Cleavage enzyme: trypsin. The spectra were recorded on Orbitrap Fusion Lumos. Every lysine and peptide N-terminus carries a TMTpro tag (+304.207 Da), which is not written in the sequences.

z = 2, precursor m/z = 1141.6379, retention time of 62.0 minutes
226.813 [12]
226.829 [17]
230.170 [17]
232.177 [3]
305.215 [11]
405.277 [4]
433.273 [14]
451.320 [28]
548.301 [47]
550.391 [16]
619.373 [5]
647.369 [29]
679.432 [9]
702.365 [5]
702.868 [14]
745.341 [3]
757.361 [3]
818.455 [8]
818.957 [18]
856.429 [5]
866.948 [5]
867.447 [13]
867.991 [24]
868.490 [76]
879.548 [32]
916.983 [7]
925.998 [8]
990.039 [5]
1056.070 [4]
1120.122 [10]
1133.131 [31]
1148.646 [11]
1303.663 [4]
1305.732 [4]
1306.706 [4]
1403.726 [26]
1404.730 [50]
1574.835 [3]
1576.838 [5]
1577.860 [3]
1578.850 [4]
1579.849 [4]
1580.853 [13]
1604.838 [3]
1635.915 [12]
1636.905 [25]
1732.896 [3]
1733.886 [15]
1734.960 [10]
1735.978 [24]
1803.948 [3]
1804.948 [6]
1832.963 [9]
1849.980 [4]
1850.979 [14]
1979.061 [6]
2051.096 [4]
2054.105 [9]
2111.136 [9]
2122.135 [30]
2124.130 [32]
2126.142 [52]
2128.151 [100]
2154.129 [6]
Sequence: QDVPSFRPGDTVEVK
How sure: confident
Not ruled out: none in contention
Chemical formula: C89[13C]14H166N22[15N]4O31 | Theoretical neutral mass: 2281.2563 Da | Bonds covered: 8 of 14 | Residues whose order the peaks leave open: P4-R7, P8-D10, T11-V12
Annotated peaks:
226.813 [12] <none>
226.829 [17] <none>
230.170 [17] <none>
232.177 [3] <none>
305.215 [11] <cleaved tag>
405.277 [4] <a1>
433.273 [14] <b1>
451.320 [28] <y1>
548.301 [47] <b2>
550.391 [16] <y2>
619.373 [5] <a3>
647.369 [29] <b3>
679.432 [9] <y3>
702.365 [5] <b10(2+)>
702.868 [14] <none>
745.341 [3] <none>
757.361 [3] <none>
818.455 [8] <y12(2+)>
818.957 [18] <none>
856.429 [5] <none>
866.948 [5] <b13(2+)>
867.447 [13] <none>
867.991 [24] <y13(2+)>
868.490 [76] <none>
879.548 [32] <y5>
916.983 [7] <y14-NH3(2+)>
925.998 [8] <none>
990.039 [5] <none>
1056.070 [4] <none>
1120.122 [10] <none>
1133.131 [31] <parent-NH3(2+)>
1148.646 [11] <y8>
1303.663 [4] <none>
1305.732 [4] <none>
1306.706 [4] <none>
1403.726 [26] <b10>
1404.730 [50] <none>
1574.835 [3] <none>
1576.838 [5] <none>
1577.860 [3] <none>
1578.850 [4] <none>
1579.849 [4] <none>
1580.853 [13] <none>
1604.838 [3] <none>
1635.915 [12] <y12>
1636.905 [25] <none>
1732.896 [3] <b13>
1733.886 [15] <none>
1734.960 [10] <y13>
1735.978 [24] <none>
1803.948 [3] <none>
1804.948 [6] <none>
1832.963 [9] <y14-NH3>
1849.980 [4] <none>
1850.979 [14] <none>
1979.061 [6] <none>
2051.096 [4] <none>
2054.105 [9] <none>
2111.136 [9] <none>
2122.135 [30] <none>
2124.130 [32] <none>
2126.142 [52] <none>
2128.151 [100] <none>
2154.129 [6] <none>